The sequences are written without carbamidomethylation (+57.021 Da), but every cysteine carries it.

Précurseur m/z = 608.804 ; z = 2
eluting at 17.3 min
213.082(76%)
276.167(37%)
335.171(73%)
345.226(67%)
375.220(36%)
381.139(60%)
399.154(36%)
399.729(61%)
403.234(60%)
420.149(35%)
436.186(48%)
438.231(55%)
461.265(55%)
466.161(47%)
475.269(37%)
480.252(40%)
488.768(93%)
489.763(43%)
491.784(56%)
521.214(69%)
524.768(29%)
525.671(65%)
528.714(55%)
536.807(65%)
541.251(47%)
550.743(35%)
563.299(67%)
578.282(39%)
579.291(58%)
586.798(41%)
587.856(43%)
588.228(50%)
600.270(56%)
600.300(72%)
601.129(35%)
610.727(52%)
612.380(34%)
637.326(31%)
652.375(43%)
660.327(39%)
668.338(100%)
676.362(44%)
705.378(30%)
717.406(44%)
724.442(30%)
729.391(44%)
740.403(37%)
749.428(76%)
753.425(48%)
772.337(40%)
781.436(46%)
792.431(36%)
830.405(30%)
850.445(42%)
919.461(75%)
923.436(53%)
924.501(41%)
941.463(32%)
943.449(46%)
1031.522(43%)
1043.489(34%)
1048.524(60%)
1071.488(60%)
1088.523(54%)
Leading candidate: (pyro)-QETGLRLCEK - 0.99
Molecular formula: C50H85N15O18S
Monoisotopic mass: 1215.5918 Da
Neutral mass: 1215.593 Da
Stretches of unproven order: Q1-E2, T3-G4, E9-K10
Explained peaks: 381.139 [b4-H2O], 399.154 [b4], 436.186 [y3], 480.252 [y8-NH3 2+], 488.768 [y8 2+], 600.300 [p-NH3 2+], 668.338 [b6], 705.378 [y5], 753.425 [a7], 781.436 [b7], 923.436 [b8-H2O], 941.463 [b8], 1088.523 [y9-NH3]

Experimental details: The sample under study is from Ovis aries. enzyme=trypsin. These spectra were measured on timsTOF Pro.